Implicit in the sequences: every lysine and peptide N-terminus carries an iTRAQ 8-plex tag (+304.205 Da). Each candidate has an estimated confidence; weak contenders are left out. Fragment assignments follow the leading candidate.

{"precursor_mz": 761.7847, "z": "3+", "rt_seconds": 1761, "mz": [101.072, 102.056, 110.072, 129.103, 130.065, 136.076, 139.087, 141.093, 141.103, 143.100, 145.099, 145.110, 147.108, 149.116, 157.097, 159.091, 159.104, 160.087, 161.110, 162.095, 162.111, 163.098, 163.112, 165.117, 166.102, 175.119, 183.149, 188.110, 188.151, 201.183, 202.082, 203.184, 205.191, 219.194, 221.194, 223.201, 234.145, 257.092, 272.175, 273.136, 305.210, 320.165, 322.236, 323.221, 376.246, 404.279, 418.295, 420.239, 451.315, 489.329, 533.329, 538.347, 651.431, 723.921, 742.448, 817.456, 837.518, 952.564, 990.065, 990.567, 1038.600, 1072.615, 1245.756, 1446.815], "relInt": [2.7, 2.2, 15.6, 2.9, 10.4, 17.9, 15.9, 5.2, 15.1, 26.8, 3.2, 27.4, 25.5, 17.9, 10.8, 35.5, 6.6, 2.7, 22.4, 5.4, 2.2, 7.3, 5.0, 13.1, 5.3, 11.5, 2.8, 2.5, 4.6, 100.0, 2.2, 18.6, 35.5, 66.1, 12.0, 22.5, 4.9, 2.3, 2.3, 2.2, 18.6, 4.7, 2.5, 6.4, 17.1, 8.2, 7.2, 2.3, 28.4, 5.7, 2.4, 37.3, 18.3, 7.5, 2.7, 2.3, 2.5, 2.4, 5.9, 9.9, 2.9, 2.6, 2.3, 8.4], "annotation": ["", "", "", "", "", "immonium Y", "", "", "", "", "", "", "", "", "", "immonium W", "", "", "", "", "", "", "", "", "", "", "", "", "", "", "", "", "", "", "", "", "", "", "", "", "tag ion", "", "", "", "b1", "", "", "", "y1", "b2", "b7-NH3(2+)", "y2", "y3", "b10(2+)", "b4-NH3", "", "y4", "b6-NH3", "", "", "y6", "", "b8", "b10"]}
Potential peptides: {"ALNRPILYSNWLSK": "confident, 99%"}
Modified residues: only the fixed ones; Chemical formula: C92[13C]14H171N27[15N]2O26; Matched intensity: 26%; Cleavages seen: 7 of 13; Source protein: Cytoplasmic dynein 1 heavy chain 1 (A0A3Q1GM75); Taxon: Acanthochromis polyacanthus; Order not shown by the fragments: N3-Y8, S9-N10

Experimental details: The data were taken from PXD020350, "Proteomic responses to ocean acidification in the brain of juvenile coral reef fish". In terms of species, the sample is from Acanthochromis polyacanthus. Proteolytic enzyme: trypsin. Acquired on Q Exactive HF.